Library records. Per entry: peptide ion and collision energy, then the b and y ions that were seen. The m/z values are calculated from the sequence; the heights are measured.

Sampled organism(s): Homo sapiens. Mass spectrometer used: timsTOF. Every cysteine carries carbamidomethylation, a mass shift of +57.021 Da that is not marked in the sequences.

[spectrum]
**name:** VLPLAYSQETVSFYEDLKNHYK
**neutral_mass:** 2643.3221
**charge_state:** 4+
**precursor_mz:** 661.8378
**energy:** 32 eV
494.334	57 [b5],
561.278	55 [y4],
722.349	43 [y11^2+],
744.429	38 [b7],
771.883	100 [y12^2+],
872.488	39 [b8],
994.473	50 [y16^2+],
1046.526	43 [y8],
1076.005	18 [y17^2+],
1111.524	57 [y18^2+],
1209.590	42 [y9]

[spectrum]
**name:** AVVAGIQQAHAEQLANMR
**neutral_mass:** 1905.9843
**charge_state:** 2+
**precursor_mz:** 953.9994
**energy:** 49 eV
398.240	31 [b5],
420.202	50 [y3],
491.239	44 [y4],
511.324	48 [b6],
604.324	44 [y5],
639.382	45 [b7],
732.382	9 [y6],
767.441	8 [b8],
861.425	46 [y7],
932.462	55 [y8],
975.537	35 [b10],
1069.521	46 [y9],
1140.558	100 [y10],
1175.617	70 [b12],
1268.616	47 [y11],
1396.675	55 [y12]

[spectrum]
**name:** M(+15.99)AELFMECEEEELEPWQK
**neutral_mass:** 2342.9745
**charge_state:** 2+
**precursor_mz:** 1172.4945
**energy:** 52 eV
348.122	44 [b3],
461.206	27 [b4],
558.303	100 [y4],
608.275	13 [b5],
687.346	40 [y5],
739.315	28 [b6],
800.430	43 [y6],
868.358	40 [b7],
929.473	24 [y7],
1028.389	31 [b8],
1058.515	23 [y8],
1187.558	26 [y9]

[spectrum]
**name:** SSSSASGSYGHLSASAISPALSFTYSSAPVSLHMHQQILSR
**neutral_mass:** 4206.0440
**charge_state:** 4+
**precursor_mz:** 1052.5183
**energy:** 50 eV
675.359	70 [y11^2+],
683.797	95 [b15^2+],
719.316	68 [b16^2+],
744.436	26 [y6],
852.454	63 [y15^2+],
895.970	78 [y16^2+],
977.502	100 [y17^2+],
1012.536	82 [y8],
1028.026	89 [y18^2+],
1101.560	46 [y19^2+],
1127.535	67 [b24^2+],
1201.618	16 [y21^2+],
1237.136	95 [y22^2+],
1329.179	51 [y24^2+],
1366.587	25 [b15],
1429.678	22 [b30^2+],
1637.740	48 [b18]

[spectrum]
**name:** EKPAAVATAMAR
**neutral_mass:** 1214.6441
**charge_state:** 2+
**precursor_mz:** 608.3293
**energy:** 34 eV
246.156	32 [y2],
355.198	16 [b3],
377.197	21 [y3],
426.235	24 [b4],
448.234	33 [y4],
497.272	23 [b5],
549.281	60 [y5],
596.340	23 [b6],
620.318	68 [y6],
719.387	54 [y7],
790.424	72 [y8],
839.462	9 [b9],
861.461	45 [y9],
958.514	100 [y10],
970.503	21 [b10],
1041.540	15 [b11],
1086.609	14 [y11]

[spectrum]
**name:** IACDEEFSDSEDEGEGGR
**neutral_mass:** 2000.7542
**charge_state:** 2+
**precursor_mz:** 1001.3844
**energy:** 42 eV
418.204	71 [y4],
475.226	100 [y5],
589.229	54 [b5],
604.269	43 [y6],
718.271	65 [b6],
719.295	39 [y7],
848.338	49 [y8],
865.340	41 [b7],
935.370	60 [y9],
952.372	23 [b8],
1050.397	37 [y10],
1137.429	28 [y11],
1283.473	46 [b11],
1284.497	75 [y12],
1413.540	45 [y13]

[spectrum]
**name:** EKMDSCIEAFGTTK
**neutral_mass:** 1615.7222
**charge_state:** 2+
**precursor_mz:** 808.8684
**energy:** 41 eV
248.160	94 [y2],
406.230	67 [y4],
504.212	89 [b4],
591.244	100 [b5],
624.335	57 [y6],
753.378	24 [y7],
864.359	76 [b7],
866.462	90 [y8],
1064.439	80 [b9],
1113.525	37 [y10],
1228.551	38 [y11],
1359.592	59 [y12]

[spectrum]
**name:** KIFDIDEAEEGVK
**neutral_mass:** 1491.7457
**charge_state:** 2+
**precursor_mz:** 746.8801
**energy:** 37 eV
242.186	66 [b2],
303.203	42 [y3],
389.255	25 [b3],
432.245	32 [y4],
504.282	57 [b4],
561.288	13 [y5],
617.366	43 [b5],
632.325	81 [y6],
732.393	26 [b6],
761.368	83 [y7],
861.435	24 [b7],
876.395	49 [y8],
932.472	44 [b8],
989.479	27 [y9],
1061.515	5 [b9],
1104.505	44 [y10],
1190.558	13 [b10],
1247.579	35 [b11],
1251.574	100 [y11],
1346.647	5 [b12],
1364.658	7 [y12]

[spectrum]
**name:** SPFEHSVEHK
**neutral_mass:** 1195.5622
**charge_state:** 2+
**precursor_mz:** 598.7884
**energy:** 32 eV
332.160	38 [b3],
413.214	57 [y3],
461.203	34 [b4],
598.262	32 [b5],
599.315	50 [y5],
685.294	35 [b6],
736.374	35 [y6],
784.362	42 [b7],
865.416	25 [y7],
913.405	62 [b8],
1012.485	100 [y8]

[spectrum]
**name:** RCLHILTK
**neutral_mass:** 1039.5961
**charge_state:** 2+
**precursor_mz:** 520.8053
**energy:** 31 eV
248.160	9 [y2],
317.139	21 [b2],
361.245	36 [y3],
430.223	48 [b3],
474.329	16 [y4],
567.282	100 [b4],
611.388	3 [y5],
680.366	70 [b5],
793.450	37 [b6],
894.498	16 [b7]

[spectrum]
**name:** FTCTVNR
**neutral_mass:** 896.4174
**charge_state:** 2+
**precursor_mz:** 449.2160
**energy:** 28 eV
289.162	11 [y2],
388.230	43 [y3],
489.278	70 [y4],
649.309	100 [y5],
750.356	94 [y6]

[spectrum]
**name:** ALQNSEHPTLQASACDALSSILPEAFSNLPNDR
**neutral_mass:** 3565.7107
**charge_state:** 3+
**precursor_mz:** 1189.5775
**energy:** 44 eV
404.189	58 [y3],
630.304	100 [y11^2+],
1154.566	21 [b22^2+],
1259.601	22 [y11],
1372.686	83 [y12],
1377.676	30 [b13]

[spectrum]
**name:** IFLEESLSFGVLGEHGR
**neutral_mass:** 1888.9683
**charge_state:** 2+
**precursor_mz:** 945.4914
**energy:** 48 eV
232.140	57 [y2],
261.160	59 [b2],
498.242	30 [y4],
503.286	70 [b4],
555.263	88 [y5],
668.347	46 [y6],
719.361	47 [b6],
767.416	35 [y7],
824.437	100 [y8],
832.445	49 [b7],
919.477	38 [b8],
971.506	34 [y9],
1058.538	63 [y10],
1171.622	36 [y11],
1258.654	37 [y12],
1335.719	34 [b12],
1387.696	21 [y13]